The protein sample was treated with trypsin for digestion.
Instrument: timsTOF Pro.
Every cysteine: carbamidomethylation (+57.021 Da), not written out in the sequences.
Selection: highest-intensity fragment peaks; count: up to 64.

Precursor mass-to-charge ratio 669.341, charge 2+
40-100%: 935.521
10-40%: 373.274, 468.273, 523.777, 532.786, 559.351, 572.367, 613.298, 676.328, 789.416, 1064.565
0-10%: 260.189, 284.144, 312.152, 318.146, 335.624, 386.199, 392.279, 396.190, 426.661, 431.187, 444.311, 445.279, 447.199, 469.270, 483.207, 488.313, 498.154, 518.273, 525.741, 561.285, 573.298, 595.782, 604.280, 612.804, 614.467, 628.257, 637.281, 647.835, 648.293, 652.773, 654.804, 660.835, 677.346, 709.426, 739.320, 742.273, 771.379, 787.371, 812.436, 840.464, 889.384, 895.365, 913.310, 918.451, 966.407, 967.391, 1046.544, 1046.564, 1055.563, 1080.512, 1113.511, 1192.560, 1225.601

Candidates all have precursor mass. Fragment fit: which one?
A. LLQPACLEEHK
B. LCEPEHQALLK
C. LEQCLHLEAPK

Choice B, LCEPEHQALLK. Matched fragment ions of the b and y series: 1 for A, 10 for B and 1 for C.

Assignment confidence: near certain, 99%
Peak identities: y3 (373.27) | y4 (444.31) | y8(2+) (468.27) | b8(2+) (483.21) | y9-18(2+) (523.78) | y9(2+) (532.79) | y5 (572.37) | y10-17(2+) (604.28) | y10(2+) (612.80) | precursor-17(2+) (660.84) | y6 (709.43) | y8 (935.52) | y9-18 (1046.56) | y9 (1064.57)